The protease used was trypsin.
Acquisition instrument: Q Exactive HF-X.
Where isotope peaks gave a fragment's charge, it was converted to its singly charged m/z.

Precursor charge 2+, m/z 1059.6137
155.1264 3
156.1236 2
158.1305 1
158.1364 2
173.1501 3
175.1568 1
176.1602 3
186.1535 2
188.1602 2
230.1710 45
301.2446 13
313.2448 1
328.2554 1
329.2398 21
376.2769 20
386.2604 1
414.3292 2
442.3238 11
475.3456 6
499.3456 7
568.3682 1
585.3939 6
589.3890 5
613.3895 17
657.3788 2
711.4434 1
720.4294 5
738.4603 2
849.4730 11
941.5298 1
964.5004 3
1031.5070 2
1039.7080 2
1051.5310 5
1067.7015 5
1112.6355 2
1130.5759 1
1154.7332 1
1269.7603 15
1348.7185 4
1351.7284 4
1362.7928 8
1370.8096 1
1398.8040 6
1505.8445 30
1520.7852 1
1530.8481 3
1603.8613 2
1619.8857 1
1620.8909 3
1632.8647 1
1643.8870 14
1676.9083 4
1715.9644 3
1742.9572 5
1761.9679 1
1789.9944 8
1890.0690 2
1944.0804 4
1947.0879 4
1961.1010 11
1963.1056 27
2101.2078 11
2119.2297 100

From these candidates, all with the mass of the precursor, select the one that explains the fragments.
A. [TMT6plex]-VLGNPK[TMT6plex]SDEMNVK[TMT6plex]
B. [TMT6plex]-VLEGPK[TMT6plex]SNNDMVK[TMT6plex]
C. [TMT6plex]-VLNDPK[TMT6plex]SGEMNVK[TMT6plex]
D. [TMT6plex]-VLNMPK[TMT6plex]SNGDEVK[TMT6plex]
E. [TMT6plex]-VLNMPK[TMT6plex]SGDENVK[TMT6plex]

Candidate A. b and y ions matched: 21 for A, 8 for B, 13 for C, 8 for D and 9 for E.

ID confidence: 99%
Peak assignments: y(1) (376.2769); y(2) (475.3456); y(3) (589.3890); y(4) (720.4294); y(5) (849.4730); y(6) (964.5004); y(7) (1051.5310); y(9) (1505.8445); y(10) (1619.8857); y(11) (1676.9083); y(12) (1789.9944); b(1) (329.2398); b(2) (442.3238); b(3) (499.3456); b(4) (613.3895); b(6) (1067.7015); b(7) (1154.7332); b(8) (1269.7603); b(9) (1398.8040); b(11) (1643.8870); b(12) (1742.9572); a(1) (301.2446); a(2) (414.3292); a(4) (585.3939); a(6) (1039.7080); a(9) (1370.8096); int. PK[TMT6plex]SD (657.3788); tag ion (230.1710)